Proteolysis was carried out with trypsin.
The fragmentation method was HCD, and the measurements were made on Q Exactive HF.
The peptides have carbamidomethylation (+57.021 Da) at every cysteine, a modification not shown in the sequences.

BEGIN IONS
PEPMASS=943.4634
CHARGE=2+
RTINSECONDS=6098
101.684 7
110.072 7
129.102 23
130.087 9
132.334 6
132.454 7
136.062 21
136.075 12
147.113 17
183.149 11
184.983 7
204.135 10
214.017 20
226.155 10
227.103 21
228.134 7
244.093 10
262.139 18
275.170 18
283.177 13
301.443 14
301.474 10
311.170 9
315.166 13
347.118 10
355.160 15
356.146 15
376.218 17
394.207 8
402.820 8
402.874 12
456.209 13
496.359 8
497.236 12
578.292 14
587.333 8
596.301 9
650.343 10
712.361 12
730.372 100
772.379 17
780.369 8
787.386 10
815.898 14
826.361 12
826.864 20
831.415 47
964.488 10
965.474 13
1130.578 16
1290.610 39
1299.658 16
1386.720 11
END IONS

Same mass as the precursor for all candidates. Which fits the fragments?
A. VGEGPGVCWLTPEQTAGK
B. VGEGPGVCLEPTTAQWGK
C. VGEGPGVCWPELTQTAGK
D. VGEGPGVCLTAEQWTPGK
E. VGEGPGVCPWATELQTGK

The answer is VGEGPGVCWLTPEQTAGK, option A. Looking at matched b and y ions, we get 11 for A, 7 for B, 9 for C, 7 for D and 7 for E.

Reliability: secure
Annotated peaks:
730.37  y7
831.42  y8
1290.61  y11
129.10  a2
227.10  internal PE
275.17  y3
376.22  y4
772.38  y14²⁺
147.11  y1
1130.58  y10
355.16  internal PEQ
578.29  b7-H2O
456.21  internal TPEQ
712.36  y7-H2O
497.24  b6
244.09  internal GEG
347.12  internal CW
204.14  y2
596.30  b7
130.09  y1-NH3
311.17  internal GPGV